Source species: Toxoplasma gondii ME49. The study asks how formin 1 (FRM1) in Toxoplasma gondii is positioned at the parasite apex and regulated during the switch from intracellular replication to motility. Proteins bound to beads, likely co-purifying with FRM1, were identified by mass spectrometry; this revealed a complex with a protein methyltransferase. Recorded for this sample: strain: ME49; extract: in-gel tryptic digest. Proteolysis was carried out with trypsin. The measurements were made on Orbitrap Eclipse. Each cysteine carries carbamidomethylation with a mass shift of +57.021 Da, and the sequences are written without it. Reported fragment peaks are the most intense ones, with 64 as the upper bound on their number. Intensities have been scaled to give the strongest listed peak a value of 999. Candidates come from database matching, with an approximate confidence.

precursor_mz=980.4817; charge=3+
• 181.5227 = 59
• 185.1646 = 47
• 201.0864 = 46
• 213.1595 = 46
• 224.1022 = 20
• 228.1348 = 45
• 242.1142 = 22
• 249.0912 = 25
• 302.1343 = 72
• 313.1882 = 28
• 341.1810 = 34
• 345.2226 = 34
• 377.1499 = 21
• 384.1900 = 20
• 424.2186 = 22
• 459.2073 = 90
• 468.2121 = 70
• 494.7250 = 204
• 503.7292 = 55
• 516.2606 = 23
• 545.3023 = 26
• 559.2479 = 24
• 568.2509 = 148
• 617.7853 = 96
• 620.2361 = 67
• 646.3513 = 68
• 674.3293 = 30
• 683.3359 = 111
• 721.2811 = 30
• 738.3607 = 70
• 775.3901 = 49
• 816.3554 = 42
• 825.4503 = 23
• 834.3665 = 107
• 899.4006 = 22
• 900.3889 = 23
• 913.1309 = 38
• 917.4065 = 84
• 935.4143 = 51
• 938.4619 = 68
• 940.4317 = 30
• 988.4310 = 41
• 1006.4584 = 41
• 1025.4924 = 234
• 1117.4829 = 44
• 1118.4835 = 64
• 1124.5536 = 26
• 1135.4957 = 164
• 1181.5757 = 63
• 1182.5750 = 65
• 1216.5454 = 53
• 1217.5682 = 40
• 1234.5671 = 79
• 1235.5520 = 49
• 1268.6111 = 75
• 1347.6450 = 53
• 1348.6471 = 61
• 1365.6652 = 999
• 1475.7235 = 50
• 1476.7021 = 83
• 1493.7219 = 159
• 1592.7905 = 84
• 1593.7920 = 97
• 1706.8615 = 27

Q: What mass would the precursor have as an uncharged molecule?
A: 2938.423 Da, where the mass equals 3 times (m/z − 1.00728).

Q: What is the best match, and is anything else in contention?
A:
- TM[Oxidation]QNETLTAEVIVQPSGVSYETAEVAR (99%)

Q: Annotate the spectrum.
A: y3 345.2226, y5 545.3023, y6 646.3513, y7 775.3901, y8 938.4619, y9 1025.4924, y10 1124.5536, y11 1181.5757, y12 1268.6111, y13 1365.6652, y13²⁺ 683.3359, y14 1493.7219, y15 1592.7905, b2 249.0912, b3 377.1499, b5 620.2361, b6 721.2811, b7 834.3665, b8 935.4143, b9 1006.4584, b10 1135.4957, b11 1234.5671, b12 1347.6450, y13-NH3 1348.6471, y13-H2O²⁺ 674.3293, y14-H2O 1475.7235, y14-NH3 1476.7021, y14-H2O²⁺ 738.3607, b7-H2O 816.3554, b8-H2O 917.4065, b9-H2O 988.4310, b10-H2O 1117.4829, b10-NH3 1118.4835, b11-H2O 1216.5454, VI-CO internal 185.1646, AE internal 201.0864, VI internal 213.1595, PSG-H2O internal 224.1022, VQ internal 228.1348, PSG internal 242.1142, TAE internal 302.1343, PSGV internal 341.1810, y11 M+1 1182.5750, y15 M+1 1593.7920

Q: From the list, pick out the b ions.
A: b2, b3, b5, b6, b7, b8, b9, b10, b11 and b12.

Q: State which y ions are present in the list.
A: y3, y5, y6, y7, y8, y9, y10, y11, y12, y13, y14 and y15.